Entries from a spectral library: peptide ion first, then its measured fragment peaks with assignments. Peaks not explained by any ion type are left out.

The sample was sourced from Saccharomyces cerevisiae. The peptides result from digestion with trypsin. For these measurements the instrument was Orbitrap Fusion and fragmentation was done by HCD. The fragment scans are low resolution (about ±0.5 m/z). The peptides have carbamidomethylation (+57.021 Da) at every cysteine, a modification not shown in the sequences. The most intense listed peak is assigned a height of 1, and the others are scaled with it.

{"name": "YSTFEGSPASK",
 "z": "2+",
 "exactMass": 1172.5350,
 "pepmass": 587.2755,
 "x": [223.11, 233.07, 234.10, 251.02, 334.10, 402.21, 403.18, 546.19, 547.19, 577.86, 657.17, 675.32, 676.33, 822.31, 823.42, 923.34, 924.40, 1010.43, 1011.40],
 "height": [0.476, 0.391, 0.183, 0.327, 0.357, 0.547, 0.199, 0.721, 0.195, 0.916, 0.219, 1.000, 0.265, 0.647, 0.232, 0.473, 0.291, 0.317, 0.198],
 "annotation": ["a2", "b2-H2O", "y2", "b2", "b3-H2O", "y4", "y4 iso1", "y6", "y6 iso1", "prec-H2O++", "a6 or y7-H2O", "y7", "y7 iso1", "y8", "y8 iso1", "y9", "y9 iso1", "y10", "y10 iso1"]}
Confidence: 0.99

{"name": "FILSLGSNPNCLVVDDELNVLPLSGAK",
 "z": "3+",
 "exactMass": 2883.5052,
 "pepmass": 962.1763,
 "x": [120.13, 147.08, 233.09, 261.09, 362.09, 374.27, 443.20, 461.22, 556.28, 572.31, 573.23, 685.41, 686.36, 700.38, 784.44, 814.43, 832.44, 898.50, 899.55, 1011.59],
 "height": [0.188, 0.089, 0.217, 0.281, 0.128, 0.115, 0.194, 0.125, 0.154, 1.000, 0.325, 0.589, 0.293, 0.101, 0.155, 0.111, 0.157, 0.382, 0.166, 0.203],
 "annotation": ["immonium F", "y1", "a2", "b2", "y4", "b3", "b4-H2O", "b4", "b5-H2O", "y6", "y6 iso1", "y7", "y7 iso1", "b7-H2O", "y8", "b8-H2O", "b8", "y9", "y9 iso1", "y10"]}
Confidence: 0.99

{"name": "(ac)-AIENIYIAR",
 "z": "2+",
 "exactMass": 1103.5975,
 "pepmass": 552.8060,
 "x": [136.04, 157.09, 175.06, 199.01, 227.00, 229.04, 246.11, 356.10, 359.17, 470.12, 522.22, 523.23, 583.27, 635.38, 749.38, 750.38, 860.47, 878.47, 879.47, 991.48],
 "height": [0.203, 0.123, 0.241, 0.120, 0.547, 0.118, 0.212, 0.176, 0.296, 0.239, 1.000, 0.332, 0.146, 0.371, 0.865, 0.415, 0.122, 0.908, 0.310, 0.112],
 "annotation": ["immonium Y", "y1-H2O", "y1", "a2", "b2", "y2-NH3", "y2", "b3", "y3", "b4", "y4", "y4 iso1", "b5", "y5", "y6", "y6 iso1", "y7-H2O", "y7", "y7 iso1", "y8"]}
Confidence: 0.99